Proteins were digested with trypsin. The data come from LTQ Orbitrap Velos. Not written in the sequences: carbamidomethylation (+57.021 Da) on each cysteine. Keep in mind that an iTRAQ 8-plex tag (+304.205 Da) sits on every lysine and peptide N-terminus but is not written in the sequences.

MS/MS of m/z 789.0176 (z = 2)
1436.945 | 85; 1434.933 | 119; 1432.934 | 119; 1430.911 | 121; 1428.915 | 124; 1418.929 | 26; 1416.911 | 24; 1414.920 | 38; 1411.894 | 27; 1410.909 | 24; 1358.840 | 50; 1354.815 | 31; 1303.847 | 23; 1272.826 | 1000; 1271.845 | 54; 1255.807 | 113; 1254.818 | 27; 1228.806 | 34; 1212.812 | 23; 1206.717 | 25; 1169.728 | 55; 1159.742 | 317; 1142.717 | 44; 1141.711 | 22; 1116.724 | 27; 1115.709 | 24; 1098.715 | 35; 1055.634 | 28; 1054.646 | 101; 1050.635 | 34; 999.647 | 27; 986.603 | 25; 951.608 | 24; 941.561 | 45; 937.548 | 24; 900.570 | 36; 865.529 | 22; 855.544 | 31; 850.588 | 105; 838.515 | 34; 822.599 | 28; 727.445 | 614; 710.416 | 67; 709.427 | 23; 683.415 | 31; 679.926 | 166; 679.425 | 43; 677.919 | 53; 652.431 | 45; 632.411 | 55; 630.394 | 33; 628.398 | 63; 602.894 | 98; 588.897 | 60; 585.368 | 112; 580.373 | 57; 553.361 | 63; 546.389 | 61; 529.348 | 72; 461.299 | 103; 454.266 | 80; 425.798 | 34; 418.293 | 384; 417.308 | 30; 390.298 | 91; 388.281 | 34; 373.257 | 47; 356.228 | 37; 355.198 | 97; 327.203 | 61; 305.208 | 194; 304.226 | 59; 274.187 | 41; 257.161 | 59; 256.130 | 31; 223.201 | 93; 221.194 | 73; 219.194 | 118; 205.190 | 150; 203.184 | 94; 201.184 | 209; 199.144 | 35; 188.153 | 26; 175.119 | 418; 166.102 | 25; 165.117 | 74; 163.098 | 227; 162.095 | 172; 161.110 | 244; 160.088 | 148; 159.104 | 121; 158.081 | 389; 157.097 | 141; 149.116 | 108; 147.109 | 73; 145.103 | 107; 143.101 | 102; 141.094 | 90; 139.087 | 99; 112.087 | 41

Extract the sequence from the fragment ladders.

The precursor's neutral mass is 1576.021 Da, given m/z 789.0176 and charge 2+.

y series, read from the C-terminus, beginning at water plus a proton (19.018):
y1 175.119: +156.101 = R
y2 274.187: +99.068 = V
y3 373.257: +99.070 = V
y? 529.348: +156.091 = a gap (could be R, or G + V, in either order)
y? 630.394: +101.046 = T
y? 727.445: +97.051 = P
y? 1159.742: +432.297 = K(+304.21)
From the final y ion to the whole peptide (MH+): 417.29 = L/I with the terminal +304.21

From a start of one proton (1.007), the b ions read from the N-terminal end:
b1 418.293: +417.286 = L/I with the terminal +304.21
b2 850.588: +432.295 = K(+304.21)
b? 1303.847: +453.259 = an open gap
Subtract the last b ion from the whole peptide (MH+, less water): 255.17 = a gap (could be R + V, in either order)

Result: LKPT{156.091}VVR, incomplete where a mass is shown. Mass does not tell L from I, so L stands for either.

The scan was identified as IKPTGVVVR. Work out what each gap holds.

Gap 156.091 -> GV (156.090)
The whole peptide comes to 1576.029 Da, against 1576.021 measured.

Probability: 99%
Identified fragments: 112.09 immonium R-NH3; 175.12 y1; 256.13 internal PTG; 257.16 y2-NH3; 274.19 y2; 355.20 internal PTGV; 356.23 y3-NH3; 373.26 y3; 390.30 a1; 418.29 b1; 454.27 internal PTGVV; 529.35 y5; 553.36 b5²⁺; 580.37 y8²⁺; 602.89 b6²⁺; 630.39 y6; 652.43 b7²⁺; 709.43 y7-H2O; 710.42 y7-NH3; 727.45 y7; 822.60 a2; 850.59 b2; 1142.72 y8-NH3; 1159.74 y8; 1303.85 b7